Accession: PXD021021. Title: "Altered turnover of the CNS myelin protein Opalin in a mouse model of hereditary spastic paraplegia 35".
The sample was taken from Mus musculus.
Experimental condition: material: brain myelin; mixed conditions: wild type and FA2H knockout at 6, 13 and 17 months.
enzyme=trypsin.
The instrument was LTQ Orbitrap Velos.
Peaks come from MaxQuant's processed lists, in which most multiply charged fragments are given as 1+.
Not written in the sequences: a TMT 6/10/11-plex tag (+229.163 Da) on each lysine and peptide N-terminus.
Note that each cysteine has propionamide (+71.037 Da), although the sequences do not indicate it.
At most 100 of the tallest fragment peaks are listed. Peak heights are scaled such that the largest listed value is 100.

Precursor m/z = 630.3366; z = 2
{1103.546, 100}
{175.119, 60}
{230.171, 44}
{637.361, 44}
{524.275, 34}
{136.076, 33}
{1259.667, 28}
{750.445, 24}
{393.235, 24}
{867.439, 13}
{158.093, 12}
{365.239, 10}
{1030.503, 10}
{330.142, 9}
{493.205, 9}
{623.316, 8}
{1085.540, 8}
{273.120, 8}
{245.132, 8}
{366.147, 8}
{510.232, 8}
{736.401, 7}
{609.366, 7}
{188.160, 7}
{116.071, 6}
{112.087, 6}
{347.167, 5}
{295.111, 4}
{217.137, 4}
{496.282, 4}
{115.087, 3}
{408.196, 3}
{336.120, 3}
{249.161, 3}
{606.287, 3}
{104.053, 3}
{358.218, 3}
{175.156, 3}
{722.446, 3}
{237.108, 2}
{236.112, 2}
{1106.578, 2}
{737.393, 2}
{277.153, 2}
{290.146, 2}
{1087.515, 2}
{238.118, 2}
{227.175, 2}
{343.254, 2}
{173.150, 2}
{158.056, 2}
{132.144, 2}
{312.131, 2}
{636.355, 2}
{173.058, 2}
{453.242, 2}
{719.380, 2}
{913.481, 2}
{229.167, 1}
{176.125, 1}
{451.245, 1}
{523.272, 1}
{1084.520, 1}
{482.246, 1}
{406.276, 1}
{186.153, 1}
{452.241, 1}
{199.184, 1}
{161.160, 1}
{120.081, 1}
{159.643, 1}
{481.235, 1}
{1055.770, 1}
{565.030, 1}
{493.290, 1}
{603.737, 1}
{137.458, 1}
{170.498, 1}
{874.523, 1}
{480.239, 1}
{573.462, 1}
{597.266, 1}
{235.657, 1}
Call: YMLLYGDR 99%
Modifications: only the fixed ones
Calculated mass: 1258.6583 Da
Precursor mass error: +0.3 ppm
Explained intensity: 67%
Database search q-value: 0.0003
Protein: Contactin-associated protein 1 (Cntnap1, O54991)
Precursor neutral mass: 1258.659 Da
Annotation: 104.05: imm M, 112.09: imm R-NH3, 136.08: imm Y, 158.09: y1-NH3, 175.12: y1, 217.14: ML-CO internal, 227.18: LL internal, 230.17: intact tag, 245.13: ML internal, 249.16: LY-CO internal, 273.12: y2-NH3, 277.15: LY internal, 290.15: y2, 330.14: y3-NH3, 336.12: YGD internal, 347.17: y3, 358.22: MLL internal, 365.24: a1, 393.24: b1, 493.21: y4-NH3, 496.28: a2, 510.23: y4, 524.28: b2, 606.29: y5-NH3, 609.37: a3, 623.32: y5, 637.36: b3, 719.38: y6-NH3, 722.45: a4, 736.40: y6, 750.45: b4, 867.44: y7, 1259.67: p